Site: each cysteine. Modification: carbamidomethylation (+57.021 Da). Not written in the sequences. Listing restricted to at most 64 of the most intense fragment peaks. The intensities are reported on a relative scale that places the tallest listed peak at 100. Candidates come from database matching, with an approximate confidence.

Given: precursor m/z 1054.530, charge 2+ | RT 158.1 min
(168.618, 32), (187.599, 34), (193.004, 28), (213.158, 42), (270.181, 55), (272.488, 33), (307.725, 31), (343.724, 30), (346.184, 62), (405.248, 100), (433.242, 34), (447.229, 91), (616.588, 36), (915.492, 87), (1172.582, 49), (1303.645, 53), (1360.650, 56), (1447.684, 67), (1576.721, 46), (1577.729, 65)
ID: VLGYVESGMEQGANLITGGGR
Match probability: 99%
Other possibilities: none close
Bonds covered: 11 of 20; Species: Physcomitrium patens; Precursor neutral mass: 2107.045 Da; Stretches of unproven order: V1-L2, E10-Q11, G12-I16, G18-R21
Peak annotations:
(168.618, 32) (?), (187.599, 34) (?), (193.004, 28) (?), (213.158, 42) (b2), (270.181, 55) (b3), (272.488, 33) (?), (307.725, 31) (?), (343.724, 30) (?), (346.184, 62) (y4), (405.248, 100) (a4), (433.242, 34) (b4), (447.229, 91) (y5), (616.588, 36) (?), (915.492, 87) (y10), (1172.582, 49) (y12), (1303.645, 53) (y13), (1360.650, 56) (y14), (1447.684, 67) (y15), (1576.721, 46) (y16), (1577.729, 65) (y16 iso1)

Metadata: The sample derives from Physcomitrium patens. Recorded for this sample: material: protonema; treatment: high light; time: 1 h; mixed genotypes: wild type background (plastid roGFP2 sensor line) and gr1 knockout. Digestion: trypsin. Spectra were acquired by HCD fragmentation; the instrument was Q Exactive.